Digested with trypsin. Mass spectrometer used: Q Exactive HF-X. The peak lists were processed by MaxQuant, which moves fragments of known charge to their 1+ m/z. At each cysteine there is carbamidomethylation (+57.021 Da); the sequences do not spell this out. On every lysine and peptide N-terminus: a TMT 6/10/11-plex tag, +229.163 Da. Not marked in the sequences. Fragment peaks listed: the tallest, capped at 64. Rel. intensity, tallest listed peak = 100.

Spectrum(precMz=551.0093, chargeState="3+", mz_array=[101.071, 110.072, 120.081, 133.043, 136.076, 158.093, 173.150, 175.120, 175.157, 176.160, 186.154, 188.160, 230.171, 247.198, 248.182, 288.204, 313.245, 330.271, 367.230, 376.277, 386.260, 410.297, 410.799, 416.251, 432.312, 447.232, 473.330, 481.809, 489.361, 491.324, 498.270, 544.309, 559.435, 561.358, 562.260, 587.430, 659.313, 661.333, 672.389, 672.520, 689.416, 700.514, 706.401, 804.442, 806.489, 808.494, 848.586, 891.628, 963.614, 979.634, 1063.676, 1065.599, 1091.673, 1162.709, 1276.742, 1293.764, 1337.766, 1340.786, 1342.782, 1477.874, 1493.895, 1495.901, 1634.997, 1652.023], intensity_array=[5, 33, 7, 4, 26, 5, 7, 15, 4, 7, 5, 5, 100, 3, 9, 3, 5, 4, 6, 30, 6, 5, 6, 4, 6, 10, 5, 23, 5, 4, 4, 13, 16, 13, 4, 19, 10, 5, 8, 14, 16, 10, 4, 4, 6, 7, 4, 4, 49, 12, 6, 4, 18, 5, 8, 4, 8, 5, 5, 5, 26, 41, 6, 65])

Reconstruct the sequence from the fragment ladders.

Given a precursor m/z of 551.0093 and a charge of 3+, the neutral mass equals 1650.006 Da.

In the y series, reading runs from the C-terminus and begins at water plus a proton (19.018):
y1 376.277: +357.259 = K(+229.16)
y3 561.358: +185.081 = possibly A + N, or G + Q
y4 689.416: +128.058 = Q
y5 804.442: +115.026 = D
Gap between the last y ion and the whole peptide (MH+): 846.57 = unidentified residues

Start at 1.007 (a proton) and follow the b series from the N-terminus:
b1 587.430: +586.423 = K(+229.16) with the terminal +229.16
b2 700.514: +113.084 = L/I

Joining the ladders at b 700.514 and y 804.442: 147.06 = F

The steps fix KLFDQ[185.081]K, where a mass stands for residues that they leave open. L = Leu or Ile.

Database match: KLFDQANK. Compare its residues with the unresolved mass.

- AN: calculated 185.080, observed 185.081
The whole peptide comes to 1650.007 Da, against 1650.006 measured.

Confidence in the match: very high, 99%
Interpreted peaks: imm Q 101.071 | imm F 120.081 | cleaved tag 230.171 | y1 376.277 | b4 2+ 481.809 | a1 559.435 | y3 561.358 | b1 587.430 | y4-NH3 672.389 | a2 672.520 | y4 689.416 | b2 700.514 | y5 804.442